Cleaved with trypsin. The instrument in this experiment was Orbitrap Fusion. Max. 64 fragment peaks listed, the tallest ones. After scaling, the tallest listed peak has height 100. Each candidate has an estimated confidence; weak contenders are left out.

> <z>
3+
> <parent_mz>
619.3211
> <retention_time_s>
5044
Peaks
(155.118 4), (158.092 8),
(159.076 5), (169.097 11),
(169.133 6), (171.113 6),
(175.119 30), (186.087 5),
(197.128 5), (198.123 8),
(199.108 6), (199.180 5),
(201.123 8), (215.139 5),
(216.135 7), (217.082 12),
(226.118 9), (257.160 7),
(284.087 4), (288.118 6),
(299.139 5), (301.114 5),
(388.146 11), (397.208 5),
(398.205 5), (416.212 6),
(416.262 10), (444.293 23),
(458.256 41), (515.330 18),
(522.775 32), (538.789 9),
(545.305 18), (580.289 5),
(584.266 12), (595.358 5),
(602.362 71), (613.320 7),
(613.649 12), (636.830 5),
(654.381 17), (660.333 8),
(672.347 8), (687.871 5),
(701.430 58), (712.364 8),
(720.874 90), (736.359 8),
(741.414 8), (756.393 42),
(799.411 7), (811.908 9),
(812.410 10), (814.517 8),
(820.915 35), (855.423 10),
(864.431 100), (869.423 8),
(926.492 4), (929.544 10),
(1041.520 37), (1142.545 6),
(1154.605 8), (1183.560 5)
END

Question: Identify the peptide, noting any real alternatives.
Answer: KSEAPALDEVRDELAGR, 99%

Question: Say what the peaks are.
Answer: 864.431 = y(16)++ | 720.874 = y(13)++ | 756.393 = y(14)++ | 458.256 = y(8)++ | 820.915 = y(15)++ | 522.775 = y(9)++ | 175.119 = y(1)+ | 545.305 = y(5)+ | 613.649 = precursor-NH3+++ | 217.082 = int SE | 169.097 = int AP | 812.410 = b(8)+ | 855.423 = y(16)-H2O++ | 416.262 = y(4)+ | 811.908 = y(15)-H2O++ | 158.092 = y(1)-NH3+ | 198.123 = b(2)-H2O+ | 712.364 = y(13)-NH3++ | 672.347 = y(12)++ | 660.333 = y(6)+ | 613.320 = precursor-H2O+++ | 799.411 = y(7)-NH3+ | 216.135 = b(2)+ | 416.212 = b(4)+ | 288.118 = int SEA | 199.108 = b(2)-NH3+ | 1142.545 = y(10)-NH3+ | 397.208 = int PALD | 580.289 = y(10)++ | 636.830 = y(11)++ | 398.205 = b(4)-H2O+

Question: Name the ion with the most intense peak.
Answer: At m/z 864.431: y(16)++, corresponding to the last 16 residues (SEAPALDEVRDELAGR), charge 2+.

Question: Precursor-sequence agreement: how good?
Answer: theoretical_mz=619.3218; error=-1.1 ppm.

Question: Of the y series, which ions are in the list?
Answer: y1, y4, y5, y6, y8, y9, y10, y11, y12, y13, y14, y15 and y16.